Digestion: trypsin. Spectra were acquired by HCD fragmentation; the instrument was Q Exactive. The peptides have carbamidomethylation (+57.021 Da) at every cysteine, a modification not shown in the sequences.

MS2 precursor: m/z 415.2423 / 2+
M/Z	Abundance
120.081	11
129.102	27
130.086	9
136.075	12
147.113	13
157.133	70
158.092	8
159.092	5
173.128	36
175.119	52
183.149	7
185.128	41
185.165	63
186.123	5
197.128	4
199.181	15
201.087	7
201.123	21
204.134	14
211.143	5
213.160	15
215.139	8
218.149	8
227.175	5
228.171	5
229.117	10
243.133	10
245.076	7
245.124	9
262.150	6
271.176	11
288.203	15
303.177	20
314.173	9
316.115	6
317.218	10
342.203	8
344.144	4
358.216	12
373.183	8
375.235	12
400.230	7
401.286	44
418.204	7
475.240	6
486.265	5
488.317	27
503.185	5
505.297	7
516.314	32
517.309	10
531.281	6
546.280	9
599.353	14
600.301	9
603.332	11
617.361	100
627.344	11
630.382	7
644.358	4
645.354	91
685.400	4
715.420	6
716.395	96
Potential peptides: {"LAEDILR": 0.95}
Formula: C36H64N10O12
Intensity explained: 49%
Bonds covered: 6 of 6
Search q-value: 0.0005
Measured neutral mass: 828.470 Da
Order taken from the database: none
Peak annotations: 175.119 (y1); 288.203 (y2); 401.286 (y3); 516.314 (y4); 645.354 (y5); 716.395 (y6); 185.128 (b2); 314.173 (b3); 158.092 (y1-NH3); 271.176 (y2-NH3); 627.344 (y5-H2O); 157.133 (a2); 199.181 (internal-IL-CO); 201.087 (internal-AE); 201.123 (internal-DI-CO); 227.175 (internal-IL); 229.117 (internal-DI); 245.076 (internal-ED); 316.115 (internal-AED); 342.203 (internal-DIL)